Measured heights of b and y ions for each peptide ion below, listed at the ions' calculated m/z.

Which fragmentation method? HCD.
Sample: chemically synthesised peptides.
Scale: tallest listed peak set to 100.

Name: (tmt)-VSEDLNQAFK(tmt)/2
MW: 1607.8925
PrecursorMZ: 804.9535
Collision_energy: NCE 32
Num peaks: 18
329.239 57 b1
376.276 57 y1
416.271 18 b2
523.344 47 y2
545.313 22 b3
594.381 37 y3
660.340 100 b4
722.440 21 y4
773.424 25 b5
836.483 31 y5
887.467 28 b6
949.567 57 y6
1015.526 35 b7
1064.594 19 y7
1086.563 34 b8
1193.636 11 y8
1233.631 22 b9
1280.668 53 y9

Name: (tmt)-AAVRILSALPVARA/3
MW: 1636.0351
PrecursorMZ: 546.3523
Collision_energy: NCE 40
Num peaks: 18
257.161 9 y5 2+
314.211 37 b4 2+
372.244 22 b2
471.313 26 b3
506.329 37 b8 2+
513.314 54 y5
562.871 100 b9 2+
611.398 42 b10 2+
626.398 19 y6
660.932 32 b11 2+
668.925 9 y13 2+
696.450 19 b12 2+
697.436 20 y7
784.468 43 y8
897.552 19 y9
1010.636 14 y10
1011.651 12 b8
1124.735 14 b9

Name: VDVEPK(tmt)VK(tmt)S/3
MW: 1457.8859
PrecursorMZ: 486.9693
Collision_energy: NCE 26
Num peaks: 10
215.103 10 b2
314.171 7 b3
443.214 4 b4
460.321 2 y4 2+
463.308 4 y2
508.847 100 y5 2+
562.376 3 y3
573.368 26 y6 2+
622.903 30 y7 2+
680.416 23 y8 2+

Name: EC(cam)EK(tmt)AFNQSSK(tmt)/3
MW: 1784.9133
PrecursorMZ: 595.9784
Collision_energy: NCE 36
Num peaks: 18
232.158 2 y2 2+
290.081 10 b2
376.276 34 y1
388.694 6 b4 2+
419.123 1 b3
424.213 6 b5 2+
463.308 69 y2
550.340 100 y3
678.398 37 y4
684.406 8 y8 2+
748.927 8 y9 2+
776.381 19 b4
792.441 53 y5
847.418 22 b5
939.510 12 y6
994.487 11 b6
1010.547 5 y7
1108.529 6 b7

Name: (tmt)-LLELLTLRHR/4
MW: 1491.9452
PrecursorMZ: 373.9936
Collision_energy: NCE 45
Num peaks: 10
175.119 44 y1
291.185 2 y4 2+
312.178 13 y2
341.709 5 y5 2+
343.254 100 b1
398.251 5 y6 2+
454.793 1 y7 2+
456.338 35 b2
585.381 14 b3
682.411 1 y5

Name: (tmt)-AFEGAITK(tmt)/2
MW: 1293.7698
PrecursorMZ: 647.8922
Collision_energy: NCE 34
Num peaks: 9
301.207 60 b1
331.226 6 y4 2+
376.276 100 y1
448.276 27 b2
590.407 30 y3
705.377 25 b5
847.509 19 y6
919.509 21 b7
994.577 36 y7

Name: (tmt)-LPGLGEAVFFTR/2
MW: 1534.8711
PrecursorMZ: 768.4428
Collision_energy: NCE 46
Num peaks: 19
175.119 88 y1
276.167 18 y2
343.254 100 b1
423.235 17 y3
440.307 4 b2
497.328 17 b3
570.303 20 y4
610.413 21 b4
667.434 25 b5
669.372 11 y5
740.409 37 y6
796.477 43 b6
867.514 34 b7
869.452 5 y7
926.473 18 y8
966.582 7 b8
1039.557 6 y9
1096.579 14 y10
1193.631 44 y11

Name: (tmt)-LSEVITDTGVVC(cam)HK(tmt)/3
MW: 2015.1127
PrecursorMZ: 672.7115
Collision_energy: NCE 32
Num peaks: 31
257.171 18 y2 2+
337.186 25 y3 2+
343.254 6 b1
376.276 31 y1
386.720 19 y4 2+
430.286 2 b2
436.255 6 y5 2+
464.765 7 y6 2+
513.335 39 y2
515.289 19 y7 2+
559.329 14 b3
572.803 2 y8 2+
623.327 5 y9 2+
658.397 38 b4
673.365 100 y3
679.869 2 y10 2+
771.481 34 b5
772.434 36 y4
820.929 2 b13 2+
837.440 5 y13 2+
871.502 5 y5
872.529 9 b6
928.524 11 y6
987.556 22 b7
1029.571 4 y7
1088.604 5 b8
1144.598 5 y8
1145.625 31 b9
1244.694 14 b10
1343.762 5 b11
1503.793 1 b12

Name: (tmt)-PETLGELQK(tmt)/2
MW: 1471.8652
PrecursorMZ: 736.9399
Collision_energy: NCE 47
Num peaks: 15
327.223 4 b1
376.276 62 y1
456.266 100 b2
504.334 26 y2
557.313 54 b3
617.418 16 y3
670.397 17 b4
727.419 27 b5
746.461 5 y4
803.482 13 y5
856.461 29 b6
916.567 4 y6
969.545 5 b7
1017.614 2 y7
1097.604 1 b8

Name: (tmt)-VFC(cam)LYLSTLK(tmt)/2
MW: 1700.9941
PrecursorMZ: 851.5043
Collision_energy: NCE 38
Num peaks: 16
329.239 74 b1
376.276 100 y1
476.307 28 b2
489.360 22 y2
590.407 19 y3
636.338 50 b3
677.440 43 y4
749.422 39 b4
790.524 27 y5
912.485 46 b5
953.587 27 y6
1025.569 29 b6
1066.671 9 y7
1112.601 12 b7
1226.702 9 y8
1373.770 16 y9

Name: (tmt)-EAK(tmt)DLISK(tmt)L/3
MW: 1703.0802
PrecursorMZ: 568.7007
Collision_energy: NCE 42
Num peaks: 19
359.213 23 b1
394.258 5 b3 2+
430.250 8 b2
451.771 100 b4 2+
489.360 11 y2
508.313 26 b5 2+
564.855 16 b6 2+
576.392 35 y3
608.371 6 b7 2+
637.926 4 y7 2+
673.445 11 y8 2+
689.476 15 y4
787.508 1 b3
802.560 19 y5
902.535 7 b4
917.587 6 y6
1015.619 4 b5
1128.703 3 b6
1215.735 1 b7

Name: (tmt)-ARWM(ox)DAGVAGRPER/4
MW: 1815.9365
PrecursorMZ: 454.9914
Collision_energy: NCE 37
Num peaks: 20
175.119 49 y1
201.111 9 y3 2+
229.158 23 b2 2+
301.207 9 b1
304.162 3 y2
343.191 11 y6 2+
392.725 9 y7 2+
401.214 54 y3
421.236 80 y8 2+
453.229 11 b5 2+
456.754 100 y9 2+
472.917 3 b11 3+
488.747 3 b6 2+
505.268 6 b12 3+
506.253 3 y13 3+
514.268 40 y10 2+
517.258 29 b7 2+
548.282 3 b13 3+
566.792 11 b8 2+
685.374 6 y6

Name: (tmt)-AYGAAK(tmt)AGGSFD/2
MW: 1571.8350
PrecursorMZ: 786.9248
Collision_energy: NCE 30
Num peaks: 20
281.113 4 y2
301.207 65 b1
464.271 38 b2
510.816 50 b6 2+
521.292 13 b3
546.334 52 b7 2+
553.225 5 y6
574.845 27 b8 2+
592.329 19 b4
603.356 29 b9 2+
636.825 4 y11 2+
646.872 79 b10 2+
663.366 19 b5
720.406 100 b11 2+
910.483 16 y7
981.520 13 y8
1020.624 4 b6
1052.557 8 y9
1109.579 28 y10
1272.642 33 y11

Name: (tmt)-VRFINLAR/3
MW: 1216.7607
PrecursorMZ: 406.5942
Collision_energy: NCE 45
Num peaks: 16
175.119 100 y1
243.174 33 b2 2+
246.156 26 y2
316.708 8 b3 2+
329.239 39 b1
359.240 24 y3
373.250 5 b4 2+
430.271 19 b5 2+
445.272 1 y7 2+
473.283 29 y4
485.340 3 b2
586.367 13 y5
632.408 3 b3
733.436 13 y6
745.492 2 b4
859.535 7 b5